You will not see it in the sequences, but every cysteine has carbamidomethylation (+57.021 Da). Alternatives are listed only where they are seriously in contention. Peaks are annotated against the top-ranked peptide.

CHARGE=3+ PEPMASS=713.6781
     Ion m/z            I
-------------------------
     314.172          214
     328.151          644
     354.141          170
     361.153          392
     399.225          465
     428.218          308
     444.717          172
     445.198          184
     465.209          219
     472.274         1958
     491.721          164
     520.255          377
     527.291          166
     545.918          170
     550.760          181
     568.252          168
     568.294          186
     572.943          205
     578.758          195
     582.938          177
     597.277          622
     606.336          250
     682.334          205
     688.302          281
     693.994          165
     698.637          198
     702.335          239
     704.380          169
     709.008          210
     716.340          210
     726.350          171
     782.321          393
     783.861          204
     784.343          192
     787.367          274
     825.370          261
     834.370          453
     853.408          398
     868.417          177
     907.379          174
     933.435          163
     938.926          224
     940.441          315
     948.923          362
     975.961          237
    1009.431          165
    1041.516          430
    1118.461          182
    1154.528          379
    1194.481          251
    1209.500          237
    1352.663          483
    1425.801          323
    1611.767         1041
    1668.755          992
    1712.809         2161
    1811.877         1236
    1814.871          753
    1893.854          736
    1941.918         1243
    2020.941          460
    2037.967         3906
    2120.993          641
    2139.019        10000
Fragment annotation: no assignments
First choice: none found

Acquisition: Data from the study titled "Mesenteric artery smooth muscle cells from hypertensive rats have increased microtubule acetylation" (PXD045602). The origin of the sample is Rattus norvegicus. The sample: material: mesenteric artery; extract: anti-acetylated tubulin immunoprecipitation, trypsin and Glu-C digest. The proteins had been digested by trypsin. Run on timsTOF Pro. Note that fragments of known charge are reported as if singly charged.